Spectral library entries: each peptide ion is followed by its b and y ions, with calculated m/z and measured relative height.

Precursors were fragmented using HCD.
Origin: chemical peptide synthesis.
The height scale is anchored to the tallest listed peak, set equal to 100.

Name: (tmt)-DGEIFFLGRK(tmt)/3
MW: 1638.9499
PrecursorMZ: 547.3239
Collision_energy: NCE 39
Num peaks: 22
266.692 3 y2^2
295.203 7 y3^2
345.197 31 b1
351.745 8 y4^2
376.276 62 y1
402.219 8 b2
425.279 8 y5^2
498.813 9 y6^2
531.261 100 b3
555.355 33 y7^2
589.398 7 y3
619.877 5 y8^2
632.848 11 b9^2
644.345 93 b4
648.387 75 y9^2
702.482 7 y4
791.414 70 b5
849.551 7 y5
938.482 31 b6
996.619 9 y6
1051.566 4 b7
1109.703 2 y7

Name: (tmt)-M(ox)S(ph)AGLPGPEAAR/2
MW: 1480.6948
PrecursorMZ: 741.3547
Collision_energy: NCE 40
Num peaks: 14
175.119 91 y1
246.156 11 y2
317.193 62 y3
349.185 2 y7^2
377.206 11 b1
446.236 21 y4
543.289 11 y5
600.310 10 y6
672.263 4 b4
697.363 100 y7
785.347 7 b5
810.447 9 y8
867.468 22 y9
938.505 33 y10

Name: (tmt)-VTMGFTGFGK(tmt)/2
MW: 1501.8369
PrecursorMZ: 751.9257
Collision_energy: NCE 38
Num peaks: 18
329.239 100 b1
376.276 33 y1
430.286 61 b2
433.297 51 y2
561.327 27 b3
580.366 18 y3
618.348 33 b4
637.387 40 y4
738.435 44 y5
765.417 25 b5
866.464 14 b6
885.503 12 y6
923.486 12 b7
942.525 32 y7
1070.554 9 b8
1073.565 17 y8
1127.576 4 b9
1174.613 38 y9

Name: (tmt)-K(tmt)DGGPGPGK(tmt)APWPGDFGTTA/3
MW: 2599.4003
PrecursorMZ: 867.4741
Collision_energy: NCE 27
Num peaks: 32
191.103 15 y2
292.150 3 y3
294.218 2 b1^2
349.172 2 y4
351.731 53 b2^2
380.242 2 b3^2
408.753 5 b4^2
457.279 5 b5^2
485.790 9 b6^2
496.240 5 y5
534.316 2 b7^2
562.827 1 b8^2
587.428 3 b1
741.456 28 b9^2
759.477 1 b3
765.341 66 y8
776.974 62 b10^2
815.925 4 y14^2
816.498 6 b4
825.501 7 b11^2
892.962 3 y16^2
918.540 100 b12^2
951.421 2 y9
970.572 4 b6
995.578 3 b14^2
1048.473 8 y10
1053.091 15 b15^2
1119.510 3 y11
1126.625 6 b16^2
1155.136 7 b17^2
1205.660 5 b18^2
1898.960 1 y18

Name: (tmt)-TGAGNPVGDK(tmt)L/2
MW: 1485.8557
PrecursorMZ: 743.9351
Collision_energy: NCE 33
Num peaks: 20
331.218 20 b1
388.239 10 b2
429.268 2 y6^2
459.276 19 b3
489.360 100 y2
516.298 13 b4
604.387 5 y3
630.341 54 b5
661.408 29 y4
678.388 27 b10^2
727.394 7 b6
760.477 4 y5
826.462 15 b7
857.529 45 y6
883.484 3 b8
971.572 4 y7
998.510 44 b9
1028.594 9 y8
1099.631 4 y9
1156.652 11 y10

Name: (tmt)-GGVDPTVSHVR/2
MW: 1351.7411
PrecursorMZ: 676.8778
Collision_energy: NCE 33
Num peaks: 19
175.119 13 y1
274.187 2 y2
287.192 3 b1
344.213 3 b2
411.246 2 y3
443.282 4 b3
498.278 2 y4
540.288 4 b9^2
558.308 100 b4
589.822 3 b10^2
655.361 3 b5
756.409 2 b6
795.447 96 y7
855.477 3 b7
910.474 4 y8
942.509 4 b8
1066.564 2 y10
1079.568 3 b9
1178.637 3 b10

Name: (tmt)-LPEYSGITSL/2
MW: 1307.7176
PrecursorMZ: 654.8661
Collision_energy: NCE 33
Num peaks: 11
132.102 8 y1
219.134 35 y2
320.182 15 y3
343.254 21 b1
569.350 24 b3
732.413 21 b4
819.445 21 b5
876.466 100 b6
989.551 41 b7
1090.598 14 b8
1177.630 1 b9

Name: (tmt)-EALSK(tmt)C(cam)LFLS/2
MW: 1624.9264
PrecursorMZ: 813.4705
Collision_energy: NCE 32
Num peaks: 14
219.134 1 y2
359.213 17 b1
430.250 11 b2
494.316 8 b5^2
543.334 9 b3
574.331 20 b6^2
630.366 8 b4
630.873 51 b7^2
704.407 100 b8^2
760.949 80 b9^2
996.575 2 y6
1083.607 4 y7
1196.691 2 y8
1267.728 3 y9

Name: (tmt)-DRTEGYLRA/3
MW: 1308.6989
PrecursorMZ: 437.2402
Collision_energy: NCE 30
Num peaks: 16
246.156 14 y2
251.153 45 b2^2
261.655 3 y4^2
290.166 6 y5^2
301.677 9 b3^2
345.197 34 b1
359.240 36 y3
366.198 50 b4^2
394.709 17 b5^2
476.240 85 b6^2
483.262 43 y8^2
522.303 22 y4
532.782 63 b7^2
579.325 100 y5
708.367 20 y6
809.415 14 y7